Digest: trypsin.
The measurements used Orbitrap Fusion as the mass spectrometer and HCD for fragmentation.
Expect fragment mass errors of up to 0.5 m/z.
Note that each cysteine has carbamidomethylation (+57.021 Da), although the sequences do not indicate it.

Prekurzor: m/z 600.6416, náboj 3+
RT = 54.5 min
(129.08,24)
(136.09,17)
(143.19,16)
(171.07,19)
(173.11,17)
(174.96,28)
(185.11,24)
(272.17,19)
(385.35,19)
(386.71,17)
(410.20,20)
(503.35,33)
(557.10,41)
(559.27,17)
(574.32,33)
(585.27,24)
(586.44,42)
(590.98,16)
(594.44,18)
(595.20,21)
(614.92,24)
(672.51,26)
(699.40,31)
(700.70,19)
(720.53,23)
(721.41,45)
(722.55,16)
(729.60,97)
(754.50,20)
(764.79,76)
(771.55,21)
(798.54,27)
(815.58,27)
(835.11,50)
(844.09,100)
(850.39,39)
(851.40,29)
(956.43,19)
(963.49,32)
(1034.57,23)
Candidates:
1. IGTAGGN[+0.9840]GHAIEFAGSAIR | probable, 95%
Modifications: deamidation on N7; Mass error: +3.8 ppm; Bonds covered: 14 of 18; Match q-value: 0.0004; Measured neutral mass: 1798.903 Da
Assigned peaks: 844.09 [y18++] | 729.60 [y15++] | 764.79 [y16++] | 721.41 [y7] | 586.44 [y11++] | 850.39 [y8] | 503.35 [y5] | 574.32 [y6] | 963.49 [y9] | 815.58 [y17++] | 672.51 [y13++] | 614.92 [y12++] | 1034.57 [y10] | 720.53 [y15-H2O++] | 410.20 [b10-H2O++ or y12+++] | 171.07 [b2] | 700.70 [y14++] | 272.17 [b3] | 722.55 [y7 M+1] | 143.19 [a2]